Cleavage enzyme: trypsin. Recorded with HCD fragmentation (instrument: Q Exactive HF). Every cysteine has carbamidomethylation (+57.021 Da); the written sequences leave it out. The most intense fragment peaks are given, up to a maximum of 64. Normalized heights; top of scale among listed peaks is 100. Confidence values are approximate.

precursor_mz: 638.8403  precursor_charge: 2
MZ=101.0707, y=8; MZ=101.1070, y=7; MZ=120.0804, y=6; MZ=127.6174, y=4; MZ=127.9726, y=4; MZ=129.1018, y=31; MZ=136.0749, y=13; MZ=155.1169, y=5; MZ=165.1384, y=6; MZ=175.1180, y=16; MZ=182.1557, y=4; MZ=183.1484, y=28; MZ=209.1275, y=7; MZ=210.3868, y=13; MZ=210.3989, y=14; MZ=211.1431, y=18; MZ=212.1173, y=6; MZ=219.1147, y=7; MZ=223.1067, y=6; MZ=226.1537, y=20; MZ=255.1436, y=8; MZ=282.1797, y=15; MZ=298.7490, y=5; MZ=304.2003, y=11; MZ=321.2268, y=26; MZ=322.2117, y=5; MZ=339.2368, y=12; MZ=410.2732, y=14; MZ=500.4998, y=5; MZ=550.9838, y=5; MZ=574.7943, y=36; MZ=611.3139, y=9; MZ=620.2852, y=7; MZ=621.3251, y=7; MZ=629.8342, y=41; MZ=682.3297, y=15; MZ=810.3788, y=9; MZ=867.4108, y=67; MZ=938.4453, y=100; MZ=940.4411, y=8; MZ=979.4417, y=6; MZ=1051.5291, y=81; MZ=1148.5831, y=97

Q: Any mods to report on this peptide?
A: No, none to report.

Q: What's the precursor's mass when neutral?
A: 1275.666 Da, where the mass equals 2 times (m/z − 1.00728).

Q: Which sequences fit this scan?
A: KPLAGQTFQMR
Assignment confidence: 99%
Next best: none

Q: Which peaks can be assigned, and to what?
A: y1 175.1180, y5 682.3297, y7 867.4108, y8 938.4453, y9 1051.5291, y10 1148.5831, y10 2+ 574.7943, b2 226.1537, b3 339.2368, b4 410.2732, b2-NH3 209.1275, b3-H2O 321.2268, b3-NH3 322.2117, a1 101.1070, p-H2O 2+ 629.8342, internal PL-CO 183.1484, internal PL 211.1431, internal PLA 282.1797, imm. Q 101.0707, imm. F 120.0804

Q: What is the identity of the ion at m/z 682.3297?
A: The ion at m/z 682.3297 is y5, corresponding to the last 5 residues (TFQMR), charge 1+.

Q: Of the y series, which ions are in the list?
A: y1, y5, y7, y8, y9 and y10.